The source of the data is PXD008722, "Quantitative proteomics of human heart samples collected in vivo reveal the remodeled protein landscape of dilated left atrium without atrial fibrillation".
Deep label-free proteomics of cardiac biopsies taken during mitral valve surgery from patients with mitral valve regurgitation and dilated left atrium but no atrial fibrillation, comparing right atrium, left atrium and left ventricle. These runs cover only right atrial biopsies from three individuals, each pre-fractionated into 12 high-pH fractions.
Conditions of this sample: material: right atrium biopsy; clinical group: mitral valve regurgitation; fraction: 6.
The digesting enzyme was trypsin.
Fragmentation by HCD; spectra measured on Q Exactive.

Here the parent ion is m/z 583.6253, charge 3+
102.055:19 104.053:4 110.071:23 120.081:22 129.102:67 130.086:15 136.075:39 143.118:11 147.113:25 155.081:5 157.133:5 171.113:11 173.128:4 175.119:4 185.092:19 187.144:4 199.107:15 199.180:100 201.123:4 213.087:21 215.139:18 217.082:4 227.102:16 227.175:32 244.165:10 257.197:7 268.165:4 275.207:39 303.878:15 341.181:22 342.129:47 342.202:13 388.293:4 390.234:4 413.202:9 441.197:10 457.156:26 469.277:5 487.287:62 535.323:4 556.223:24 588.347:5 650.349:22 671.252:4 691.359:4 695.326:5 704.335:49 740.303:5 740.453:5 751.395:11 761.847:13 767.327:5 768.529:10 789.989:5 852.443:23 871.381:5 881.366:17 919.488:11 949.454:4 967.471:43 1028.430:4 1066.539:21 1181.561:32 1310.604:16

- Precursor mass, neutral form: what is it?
  In daltons, 1747.854, from (m/z − 1.00728) × 3.

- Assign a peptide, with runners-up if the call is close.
  LLDPEDVDTTYPDKK (0.99)

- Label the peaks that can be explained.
  102.055,imm. E
129.102,y1-H2O
130.086,y1-NH3
136.075,imm. Y
147.113,y1
185.092,internal DP-CO
199.107,internal PE-CO
199.180,a2
213.087,internal DP
217.082,internal DT
227.102,internal PE
227.175,b2
257.197,y2-H2O
275.207,y2
341.181,internal PDK
342.129,internal DPE
342.202,b3
390.234,y3
441.197,internal PEDV
457.156,internal DPED
469.277,y4-H2O
487.287,y4
556.223,internal PEDVD
650.349,y5
695.326,y12-H2O++
704.335,y12++
751.395,y6
761.847,y13++
852.443,y7
949.454,y8-H2O
967.471,y8
1066.539,y9
1181.561,y10
1310.604,y11

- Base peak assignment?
  The ion at m/z 199.180 is a2, corresponding to the first 2 residues (LL), charge 1+, minus CO.

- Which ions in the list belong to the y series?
  y1, y2, y3, y4, y5, y6, y7, y8, y9, y10, y11, y12 and y13.